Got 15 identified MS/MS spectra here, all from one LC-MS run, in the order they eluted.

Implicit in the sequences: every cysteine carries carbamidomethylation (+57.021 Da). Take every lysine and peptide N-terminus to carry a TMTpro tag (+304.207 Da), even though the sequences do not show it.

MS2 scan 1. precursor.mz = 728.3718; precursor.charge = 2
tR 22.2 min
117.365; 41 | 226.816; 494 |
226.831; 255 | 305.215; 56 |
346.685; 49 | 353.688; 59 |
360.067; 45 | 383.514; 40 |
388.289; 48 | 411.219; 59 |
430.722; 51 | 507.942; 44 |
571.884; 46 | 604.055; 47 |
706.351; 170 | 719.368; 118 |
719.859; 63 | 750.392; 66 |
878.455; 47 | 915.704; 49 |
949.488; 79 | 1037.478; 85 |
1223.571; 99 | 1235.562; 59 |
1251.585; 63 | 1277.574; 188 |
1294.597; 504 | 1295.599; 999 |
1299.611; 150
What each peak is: 706.351 y8+, 1037.478 y11+ +TTE, 750.392 b4+, 878.455 b6+ +AG, 949.488 b7+ +A, 719.368 parent-H2O++, 719.859 parent-NH3++, 305.215 intact tag
Peptide: NTTEAGATSGSR (confidence 0.90)
Share of listed intensity explained: 17% | Bonds covered: 4 of 11 | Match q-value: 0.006

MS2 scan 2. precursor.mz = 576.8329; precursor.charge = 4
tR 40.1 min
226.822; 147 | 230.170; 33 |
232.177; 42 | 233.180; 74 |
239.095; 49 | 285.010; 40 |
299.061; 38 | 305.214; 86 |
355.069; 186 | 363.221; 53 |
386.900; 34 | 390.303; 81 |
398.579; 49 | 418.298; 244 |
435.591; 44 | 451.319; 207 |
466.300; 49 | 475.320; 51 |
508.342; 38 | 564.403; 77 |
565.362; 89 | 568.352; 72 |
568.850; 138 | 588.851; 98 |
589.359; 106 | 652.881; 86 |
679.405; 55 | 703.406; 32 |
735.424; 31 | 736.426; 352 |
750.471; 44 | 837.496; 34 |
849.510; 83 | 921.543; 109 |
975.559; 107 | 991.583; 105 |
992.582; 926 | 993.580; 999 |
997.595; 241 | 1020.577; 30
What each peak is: 451.319 y1+ +K, 564.403 y2+ +I, 750.471 y4+ +GE, 837.496 y5+ +S, 466.300 b3++ +KGH, 588.851 b6++ +SSA, 652.881 b7++ +Q, 435.591 b7+++, 305.214 intact tag
Peptide: KGHSSAQYSGEIK (confidence 0.90)
Share of listed intensity explained: 14% | Bonds covered: 7 of 12 | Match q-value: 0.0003

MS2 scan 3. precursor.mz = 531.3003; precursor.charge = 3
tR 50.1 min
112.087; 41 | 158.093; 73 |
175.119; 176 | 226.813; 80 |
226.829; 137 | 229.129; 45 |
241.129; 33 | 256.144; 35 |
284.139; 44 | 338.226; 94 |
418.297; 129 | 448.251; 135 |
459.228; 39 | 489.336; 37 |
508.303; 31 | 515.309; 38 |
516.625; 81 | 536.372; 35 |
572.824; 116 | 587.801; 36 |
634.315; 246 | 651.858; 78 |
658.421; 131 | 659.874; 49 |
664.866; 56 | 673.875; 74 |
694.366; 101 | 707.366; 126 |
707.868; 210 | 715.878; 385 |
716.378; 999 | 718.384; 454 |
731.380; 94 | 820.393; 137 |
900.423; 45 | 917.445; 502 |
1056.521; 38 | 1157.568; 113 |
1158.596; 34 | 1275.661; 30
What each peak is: 175.119 y1+ +R, 448.251 y4+ +TTA, 634.315 y6+ +GE, 820.393 y7+ +W, 917.445 y8+ +P, 459.228 y8++, 587.801 y10++ +TR, 418.297 b1+ +L, 338.226 b3++ +TR, 508.303 b6++ +PWG, 572.824 b7++ +E, 673.875 b9++ +TT, 158.093 y1-NH3+, 229.129 y2-NH3+, 900.423 y8-NH3+, 1056.521 y9-NH3+, 1157.568 y10-NH3+, 658.421 b3-NH3+, 664.866 b9-H2O++, 256.144 internal PW-CO, 284.139 internal PW, 112.087 R-NH3 immonium
Peptide: LTRPWGETTAR (confidence 0.99)
Share of listed intensity explained: 44% | Bonds covered: 8 of 10 | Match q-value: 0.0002

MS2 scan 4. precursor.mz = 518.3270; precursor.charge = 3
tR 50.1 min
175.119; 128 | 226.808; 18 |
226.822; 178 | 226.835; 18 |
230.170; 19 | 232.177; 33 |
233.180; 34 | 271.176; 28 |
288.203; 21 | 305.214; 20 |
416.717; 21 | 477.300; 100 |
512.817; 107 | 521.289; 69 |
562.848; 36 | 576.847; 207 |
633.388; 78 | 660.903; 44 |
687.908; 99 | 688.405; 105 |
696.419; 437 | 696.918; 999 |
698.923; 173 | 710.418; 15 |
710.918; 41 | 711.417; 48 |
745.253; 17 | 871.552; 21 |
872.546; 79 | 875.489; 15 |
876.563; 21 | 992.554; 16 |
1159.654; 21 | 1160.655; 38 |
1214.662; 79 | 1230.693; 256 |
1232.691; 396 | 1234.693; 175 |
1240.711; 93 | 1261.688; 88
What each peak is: 175.119 y1+ +R, 288.203 y2+ +L, 521.289 b2+ +TD, 477.300 b3++ +K, 512.817 b4++ +A, 576.847 b5++ +Q, 633.388 b6++ +L, 271.176 y2-NH3+, 305.214 intact tag
Peptide: TDKAQLLR (confidence 0.99)
Share of listed intensity explained: 17% | Bonds covered: 6 of 7 | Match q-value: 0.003

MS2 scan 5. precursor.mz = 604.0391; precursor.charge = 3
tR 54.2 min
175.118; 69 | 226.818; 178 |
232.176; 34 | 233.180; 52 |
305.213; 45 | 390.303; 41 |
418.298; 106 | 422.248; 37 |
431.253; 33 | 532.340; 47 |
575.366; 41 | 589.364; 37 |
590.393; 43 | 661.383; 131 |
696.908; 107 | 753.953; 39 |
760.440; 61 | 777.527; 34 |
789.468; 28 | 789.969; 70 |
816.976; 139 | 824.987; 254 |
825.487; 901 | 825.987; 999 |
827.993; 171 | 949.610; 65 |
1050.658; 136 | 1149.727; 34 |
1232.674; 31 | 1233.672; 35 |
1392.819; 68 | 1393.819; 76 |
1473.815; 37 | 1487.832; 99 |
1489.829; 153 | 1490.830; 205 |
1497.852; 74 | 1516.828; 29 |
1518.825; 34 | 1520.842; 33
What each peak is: 175.118 y1+ +R, 777.527 y4+ +AVK, 949.610 y6+ +AT, 1050.658 y7+ +T, 1149.727 y8+ +V, 575.366 y8++, 1392.819 y10+ +NE, 696.908 y10++, 418.298 b1+ +I, 532.340 b2+ +N, 661.383 b3+ +E, 590.393 y2-NH3+, 390.303 a1+, 305.213 intact tag, 1393.819 y10+ iso1
Peptide: INEVTATAVKR (confidence 0.99)
Share of listed intensity explained: 22% | Bonds covered: 7 of 10 | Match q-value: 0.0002

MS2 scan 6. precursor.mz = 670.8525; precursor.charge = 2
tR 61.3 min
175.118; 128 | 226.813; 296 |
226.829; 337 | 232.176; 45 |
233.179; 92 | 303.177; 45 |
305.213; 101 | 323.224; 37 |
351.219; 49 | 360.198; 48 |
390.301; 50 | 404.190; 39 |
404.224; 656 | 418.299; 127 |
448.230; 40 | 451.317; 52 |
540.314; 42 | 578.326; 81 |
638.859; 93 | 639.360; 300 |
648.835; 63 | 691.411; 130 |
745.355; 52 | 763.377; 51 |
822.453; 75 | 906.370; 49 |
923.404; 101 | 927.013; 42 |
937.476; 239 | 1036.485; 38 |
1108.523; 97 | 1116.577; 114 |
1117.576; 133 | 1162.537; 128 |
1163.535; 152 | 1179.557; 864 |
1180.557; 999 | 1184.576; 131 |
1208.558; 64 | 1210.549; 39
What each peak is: 175.118 y1+ +R, 303.177 y2+ +Q, 404.224 y3+ +T, 763.377 y6+ +LMD, 923.404 y7+ +C, 418.299 b1+ +L, 578.326 b2+ +C, 691.411 b3+ +L, 822.453 b4+ +M, 937.476 b5+ +D, 745.355 y6-H2O+, 906.370 y7-NH3+, 390.301 a1+, 305.213 intact tag
Peptide: LCLMDTQR (confidence 0.99)
Share of listed intensity explained: 30% | Bonds covered: 7 of 7 | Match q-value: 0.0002

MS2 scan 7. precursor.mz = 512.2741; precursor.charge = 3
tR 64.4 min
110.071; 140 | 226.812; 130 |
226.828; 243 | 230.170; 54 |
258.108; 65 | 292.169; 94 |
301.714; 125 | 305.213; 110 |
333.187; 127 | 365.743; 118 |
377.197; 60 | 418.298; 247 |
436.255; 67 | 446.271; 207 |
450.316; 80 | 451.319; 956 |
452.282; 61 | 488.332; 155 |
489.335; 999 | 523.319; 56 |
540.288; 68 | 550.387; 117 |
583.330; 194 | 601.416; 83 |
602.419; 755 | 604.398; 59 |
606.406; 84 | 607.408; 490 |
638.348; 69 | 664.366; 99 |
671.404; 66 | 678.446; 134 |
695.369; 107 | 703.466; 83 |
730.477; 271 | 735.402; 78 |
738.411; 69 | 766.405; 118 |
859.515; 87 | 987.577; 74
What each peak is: 333.187 y3+ +GTR, 446.271 y4+ +L, 583.330 y5+ +H, 292.169 y5++, 452.282 b1+ +F, 523.319 b2+ +A, 638.348 b3+ +D, 695.369 b4+ +G, 766.405 b5+ +A, 738.411 a5+, 110.071 H immonium, 305.213 intact tag
Peptide: FADGAWHLGTR (confidence 0.99)
Share of listed intensity explained: 19% | Bonds covered: 8 of 10 | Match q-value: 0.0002
Further peaks fit a co-eluting peptide: LALQEAGVK, 3+, precursor 512.99. Ions: 451.319 y1+, 489.335 b2+, 550.387 y2+, 602.419 b3+, 607.408 y3+, 678.446 y4+, 730.477 b4+, 859.515 b5+, 987.577 b7+

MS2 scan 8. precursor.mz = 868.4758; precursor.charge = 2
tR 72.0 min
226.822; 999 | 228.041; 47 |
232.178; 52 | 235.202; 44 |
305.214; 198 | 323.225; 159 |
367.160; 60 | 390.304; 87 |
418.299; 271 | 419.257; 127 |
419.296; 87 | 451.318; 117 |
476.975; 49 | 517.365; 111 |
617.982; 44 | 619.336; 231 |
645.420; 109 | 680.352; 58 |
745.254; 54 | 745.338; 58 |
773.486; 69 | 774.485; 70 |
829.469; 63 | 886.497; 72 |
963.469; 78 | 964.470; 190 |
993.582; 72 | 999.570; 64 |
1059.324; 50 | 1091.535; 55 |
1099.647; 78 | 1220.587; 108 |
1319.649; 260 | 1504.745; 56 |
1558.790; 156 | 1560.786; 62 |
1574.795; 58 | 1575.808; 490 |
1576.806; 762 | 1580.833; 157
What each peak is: 680.352 y5+, 963.469 y8+ +PGE, 1091.535 y9+ +Q, 418.299 b1+ +I, 517.365 b2+ +V, 645.420 b3+ +Q, 773.486 b4+ +Q, 390.304 a1+, 305.214 intact tag
Peptide: IVQQPGETWFAR (confidence 0.90)
Share of listed intensity explained: 17% | Bonds covered: 5 of 11 | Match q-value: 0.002

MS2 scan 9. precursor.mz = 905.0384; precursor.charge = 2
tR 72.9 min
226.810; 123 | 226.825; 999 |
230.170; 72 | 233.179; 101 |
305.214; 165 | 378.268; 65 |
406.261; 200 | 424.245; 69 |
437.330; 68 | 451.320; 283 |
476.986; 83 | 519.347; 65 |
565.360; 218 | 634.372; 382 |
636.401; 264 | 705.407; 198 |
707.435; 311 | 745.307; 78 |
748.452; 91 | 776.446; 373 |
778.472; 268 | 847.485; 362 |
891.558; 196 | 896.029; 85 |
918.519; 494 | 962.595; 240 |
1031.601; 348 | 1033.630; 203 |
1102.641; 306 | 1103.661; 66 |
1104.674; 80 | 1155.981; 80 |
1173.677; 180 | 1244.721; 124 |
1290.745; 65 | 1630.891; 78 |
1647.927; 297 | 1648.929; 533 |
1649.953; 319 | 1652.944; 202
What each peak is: 451.320 y1+ +K, 565.360 y2+ +N, 636.401 y3+ +A, 707.435 y4+ +A, 778.472 y5+ +A, 891.558 y6+ +L, 962.595 y7+ +A, 1033.630 y8+ +A, 1104.674 y9+ +A, 1290.745 y11+ +DA, 406.261 b1+ +T, 519.347 b2+ +L, 634.372 b3+ +D, 705.407 b4+ +A, 776.446 b5+ +A, 847.485 b6+ +A, 918.519 b7+ +A, 1031.601 b8+ +L, 1102.641 b9+ +A, 1173.677 b10+ +A, 1244.721 b11+ +A, 378.268 a1+, 748.452 a5+, 896.029 parent-H2O++, 305.214 intact tag
Peptide: TLDAAAALAAANK (confidence 0.99)
Share of listed intensity explained: 64% | Bonds covered: 12 of 12 | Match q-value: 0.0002

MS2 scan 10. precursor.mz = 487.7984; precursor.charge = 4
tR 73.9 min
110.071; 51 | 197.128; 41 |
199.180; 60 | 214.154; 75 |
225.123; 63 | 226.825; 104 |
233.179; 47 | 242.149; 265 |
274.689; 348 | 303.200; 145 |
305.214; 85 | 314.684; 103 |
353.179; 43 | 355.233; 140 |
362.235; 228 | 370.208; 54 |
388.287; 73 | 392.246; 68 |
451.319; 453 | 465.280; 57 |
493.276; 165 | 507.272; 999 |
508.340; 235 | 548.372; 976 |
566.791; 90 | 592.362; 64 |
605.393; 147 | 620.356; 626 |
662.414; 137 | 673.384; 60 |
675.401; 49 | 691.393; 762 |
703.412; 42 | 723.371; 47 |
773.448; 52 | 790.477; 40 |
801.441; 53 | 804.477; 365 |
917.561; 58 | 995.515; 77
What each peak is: 451.319 y1+ +K, 548.372 y2+ +P, 274.689 y2++, 662.414 y3+ +N, 790.477 y4+ +Q, 392.246 b1+ +S, 507.272 b2+ +D, 620.356 b3+ +I, 691.393 b4+ +A, 804.477 b5+ +L, 917.561 b6+ +I, 773.448 y4-NH3+, 673.384 b4-H2O+, 592.362 a3+, 214.154 internal IQ-CO, 242.149 internal IQ, 355.233 internal LIQ, 370.208 internal QIQ, 305.214 intact tag
Peptide: SDIALIQIQNPK (confidence 0.99)
Share of listed intensity explained: 75% | Bonds covered: 10 of 11 | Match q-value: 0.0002

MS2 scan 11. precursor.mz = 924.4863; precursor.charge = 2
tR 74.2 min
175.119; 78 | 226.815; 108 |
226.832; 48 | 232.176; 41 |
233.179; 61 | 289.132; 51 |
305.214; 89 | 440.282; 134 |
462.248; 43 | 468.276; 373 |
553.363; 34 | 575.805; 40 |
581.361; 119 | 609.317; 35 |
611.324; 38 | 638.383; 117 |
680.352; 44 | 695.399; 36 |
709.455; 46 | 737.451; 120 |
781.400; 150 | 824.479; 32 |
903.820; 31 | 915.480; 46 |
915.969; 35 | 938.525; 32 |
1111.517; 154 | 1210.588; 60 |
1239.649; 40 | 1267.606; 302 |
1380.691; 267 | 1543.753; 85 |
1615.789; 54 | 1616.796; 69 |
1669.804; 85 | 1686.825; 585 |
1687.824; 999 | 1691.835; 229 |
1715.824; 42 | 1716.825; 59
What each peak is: 175.119 y1+ +R, 462.248 y4+ +GVM, 609.317 y5+ +F, 680.352 y6+ +A, 781.400 y7+ +T, 1111.517 y10+ +SNE, 1210.588 y11+ +V, 1267.606 y12+ +G, 1380.691 y13+ +I, 468.276 b1+ +Y, 581.361 b2+ +I, 638.383 b3+ +G, 737.451 b4+ +V, 824.479 b5+ +S, 938.525 b6+ +N, 1239.649 b9+ +ETA, 289.132 y2-NH3+, 440.282 a1+, 553.363 a2+, 709.455 a4+, 915.480 parent-H2O++, 915.969 parent-NH3++, 305.214 intact tag
Peptide: YIGVSNETAFGVMR (confidence 0.99)
Share of listed intensity explained: 48% | Bonds covered: 11 of 13 | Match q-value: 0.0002

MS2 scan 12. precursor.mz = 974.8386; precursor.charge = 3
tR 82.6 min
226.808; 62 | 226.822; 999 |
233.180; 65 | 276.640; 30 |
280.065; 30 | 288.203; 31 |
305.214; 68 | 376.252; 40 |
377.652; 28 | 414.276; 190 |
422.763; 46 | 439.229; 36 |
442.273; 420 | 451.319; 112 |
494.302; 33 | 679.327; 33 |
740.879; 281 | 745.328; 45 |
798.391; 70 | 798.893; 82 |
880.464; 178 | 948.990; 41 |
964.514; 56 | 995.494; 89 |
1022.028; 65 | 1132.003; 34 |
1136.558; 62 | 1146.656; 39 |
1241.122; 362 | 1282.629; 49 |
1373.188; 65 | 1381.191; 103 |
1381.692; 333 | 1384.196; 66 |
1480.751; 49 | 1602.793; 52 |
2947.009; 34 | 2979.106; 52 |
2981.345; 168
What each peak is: 439.229 y3+ +TYR, 880.464 y7+, 995.494 y8+ +D, 1480.751 y12+, 740.879 y12++, 798.391 y13++ +D, 1241.122 y21++, 442.273 b1+ +H, 964.514 b14++, 1022.028 b15++ +D, 414.276 a1+, 305.214 intact tag, 798.893 y13++ iso1
Peptide: HPLFVTNVDDTRLDDIAAWTYR (confidence 0.90)
Share of listed intensity explained: 42% | Bonds covered: 6 of 21 | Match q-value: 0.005

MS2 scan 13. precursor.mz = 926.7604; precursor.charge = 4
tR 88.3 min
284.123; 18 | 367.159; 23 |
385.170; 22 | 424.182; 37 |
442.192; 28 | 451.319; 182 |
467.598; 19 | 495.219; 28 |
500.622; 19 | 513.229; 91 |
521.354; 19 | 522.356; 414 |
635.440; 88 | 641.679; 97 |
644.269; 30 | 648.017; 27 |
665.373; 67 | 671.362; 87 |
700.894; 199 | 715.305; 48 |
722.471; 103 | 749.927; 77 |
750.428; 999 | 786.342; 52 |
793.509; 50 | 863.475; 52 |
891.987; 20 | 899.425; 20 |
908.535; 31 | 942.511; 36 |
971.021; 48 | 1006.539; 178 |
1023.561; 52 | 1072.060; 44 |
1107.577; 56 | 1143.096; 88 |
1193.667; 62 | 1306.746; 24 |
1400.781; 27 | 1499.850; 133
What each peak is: 451.319 y1+ +K, 522.356 y2+ +A, 635.440 y3+ +I, 722.471 y4+ +S, 793.509 y5+ +A, 908.535 y6+ +D, 1023.561 y7+ +D, 1193.667 y9+ +GL, 1306.746 y10+ +I, 665.373 b6++, 1400.781 b7+ +A, 700.894 b7++, 1499.850 b8+ +V, 750.428 b8++, 863.475 b10++ +PE, 891.987 b11++ +G, 942.511 b12++ +T, 971.021 b13++ +G, 1006.539 b14++ +A, 1072.060 b15++ +M, 1107.577 b16++ +A, 1143.096 b17++ +A, 284.123 internal PEG, 385.170 internal PEGT, 442.192 internal PEGTG, 513.229 internal PEGTGA
Peptide: GKFMQEAVPEGTGAMAAIIGLDDASIAK (confidence 0.99)
Share of listed intensity explained: 84% | Bonds covered: 20 of 27 | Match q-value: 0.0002

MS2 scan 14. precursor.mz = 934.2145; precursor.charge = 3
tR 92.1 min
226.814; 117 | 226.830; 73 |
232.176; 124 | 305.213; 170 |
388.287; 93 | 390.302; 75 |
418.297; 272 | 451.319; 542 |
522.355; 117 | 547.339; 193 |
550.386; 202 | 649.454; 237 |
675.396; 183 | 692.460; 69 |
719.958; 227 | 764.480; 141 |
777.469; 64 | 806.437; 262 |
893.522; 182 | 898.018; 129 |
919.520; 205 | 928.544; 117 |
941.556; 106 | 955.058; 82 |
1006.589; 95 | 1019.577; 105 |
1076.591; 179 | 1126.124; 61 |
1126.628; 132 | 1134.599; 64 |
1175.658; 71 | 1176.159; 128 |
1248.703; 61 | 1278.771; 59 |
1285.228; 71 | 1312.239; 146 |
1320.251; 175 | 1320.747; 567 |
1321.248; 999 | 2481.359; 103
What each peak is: 451.319 y1+ +K, 550.386 y2+ +V, 649.454 y3+ +V, 764.480 y4+ +D, 893.522 y5+ +E, 719.958 y7++ +KL, 777.469 y8++ +D, 941.556 y11++ +SQI, 418.297 b1+ +L, 547.339 b2+ +E, 675.396 b3+ +Q, 806.437 b4+ +M, 919.520 b5+ +I, 898.018 b10++, 1076.591 b13++ +LED, 1126.124 b14++ +V, 1175.658 b15++ +V, 390.302 a1+, 928.544 parent-NH3+++, 305.213 intact tag, 1126.628 b14++ iso1, 1176.159 b15++ iso1
Peptide: LEQMISQIDKLEDVVK (confidence 0.99)
Share of listed intensity explained: 55% | Bonds covered: 13 of 15 | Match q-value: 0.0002

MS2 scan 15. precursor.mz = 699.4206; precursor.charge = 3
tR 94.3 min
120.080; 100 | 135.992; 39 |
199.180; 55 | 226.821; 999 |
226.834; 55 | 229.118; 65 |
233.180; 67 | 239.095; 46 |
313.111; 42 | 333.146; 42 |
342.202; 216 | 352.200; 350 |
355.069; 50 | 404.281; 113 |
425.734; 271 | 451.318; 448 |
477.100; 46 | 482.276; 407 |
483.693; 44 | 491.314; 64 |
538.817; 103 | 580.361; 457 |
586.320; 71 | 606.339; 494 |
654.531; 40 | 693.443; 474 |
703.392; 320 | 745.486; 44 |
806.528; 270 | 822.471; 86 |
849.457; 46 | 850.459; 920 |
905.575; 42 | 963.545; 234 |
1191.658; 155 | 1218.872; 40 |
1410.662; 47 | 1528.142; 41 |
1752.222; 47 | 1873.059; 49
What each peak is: 451.318 y1+ +K, 580.361 y2+ +E, 693.443 y3+ +L, 806.528 y4+ +I, 404.281 b1+ +V, 491.314 b2+ +S, 606.339 b3+ +D, 703.392 b4+ +P, 850.459 b5+ +F, 963.545 b6+ +L, 1191.658 b8+ +LD, 229.118 internal LD, 342.202 internal LLD, 586.320 internal PFLLD, 120.080 F immonium
Peptide: VSDPFLLDVILEK (confidence 0.99)
Share of listed intensity explained: 59% | Bonds covered: 11 of 12 | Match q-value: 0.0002

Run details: Cleavage enzyme: trypsin. Run on Orbitrap Fusion Lumos.